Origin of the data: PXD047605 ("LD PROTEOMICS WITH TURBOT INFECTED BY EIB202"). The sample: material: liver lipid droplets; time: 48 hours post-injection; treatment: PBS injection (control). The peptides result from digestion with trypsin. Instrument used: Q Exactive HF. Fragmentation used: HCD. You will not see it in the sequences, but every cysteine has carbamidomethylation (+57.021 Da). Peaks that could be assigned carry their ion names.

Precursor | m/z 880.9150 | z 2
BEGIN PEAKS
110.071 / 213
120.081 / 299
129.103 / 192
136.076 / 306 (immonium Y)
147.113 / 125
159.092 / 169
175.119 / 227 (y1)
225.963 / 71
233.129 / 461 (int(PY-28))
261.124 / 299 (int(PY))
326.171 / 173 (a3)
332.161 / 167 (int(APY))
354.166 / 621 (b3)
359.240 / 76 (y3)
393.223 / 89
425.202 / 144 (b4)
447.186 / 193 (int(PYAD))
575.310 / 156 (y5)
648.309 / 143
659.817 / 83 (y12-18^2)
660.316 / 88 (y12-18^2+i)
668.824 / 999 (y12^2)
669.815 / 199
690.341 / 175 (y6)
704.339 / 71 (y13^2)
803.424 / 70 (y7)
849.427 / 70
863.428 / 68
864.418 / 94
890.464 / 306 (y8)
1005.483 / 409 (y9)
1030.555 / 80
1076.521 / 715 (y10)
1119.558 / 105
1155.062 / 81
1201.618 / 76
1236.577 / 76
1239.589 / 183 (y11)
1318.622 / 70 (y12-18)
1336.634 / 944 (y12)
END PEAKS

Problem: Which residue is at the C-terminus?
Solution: Residue: arginine (R).

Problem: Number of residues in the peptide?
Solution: It contains 16 residues.

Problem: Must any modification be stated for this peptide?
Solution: Yes, as follows: cyclisation to pyroglutamate on the N-terminus.

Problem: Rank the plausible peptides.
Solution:
1. (-17.03)-QELAPYADSLDSEALR	90%

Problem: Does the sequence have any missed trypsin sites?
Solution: None were missed.

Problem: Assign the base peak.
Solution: The ion y12^2 accounts for m/z 668.824: the last 12 residues (PYADSLDSEALR), charge 2+.